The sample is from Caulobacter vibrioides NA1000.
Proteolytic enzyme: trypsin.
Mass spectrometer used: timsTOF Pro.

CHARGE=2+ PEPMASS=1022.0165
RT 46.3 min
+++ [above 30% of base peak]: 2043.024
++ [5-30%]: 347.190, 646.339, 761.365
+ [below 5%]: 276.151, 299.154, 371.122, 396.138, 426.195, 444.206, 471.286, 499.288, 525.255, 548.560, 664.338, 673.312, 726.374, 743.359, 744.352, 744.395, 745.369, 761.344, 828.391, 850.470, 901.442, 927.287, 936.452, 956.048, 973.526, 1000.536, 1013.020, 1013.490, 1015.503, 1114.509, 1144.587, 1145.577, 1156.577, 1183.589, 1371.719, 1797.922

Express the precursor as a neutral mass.
Taking the proton mass 1.00728 off the m/z and then multiplying by 2 gives 2042.018 Da.

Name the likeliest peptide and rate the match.
LQDSLDAGVGNLVDADLAKE
Confidence: 0.99

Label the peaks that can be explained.
- y2, 276.151
- y3, 347.190
- b4-H2O, 426.195
- b4, 444.206
- y6, 646.339
- b7, 743.359
- y7-NH3, 744.352
- y7, 761.365
- y18^2, 901.442
- y9, 973.526
- precursor-H2O^2, 1013.020
- precursor-NH3^2, 1013.490
- y11, 1144.587
- b12, 1183.589
- y14, 1371.719
- precursor, 2043.024

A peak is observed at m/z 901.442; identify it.
m/z 901.442: y18^2, the last 18 residues (DSLDAGVGNLVDADLAKE), charge 2+.

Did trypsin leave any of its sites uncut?
missed=1; after K19.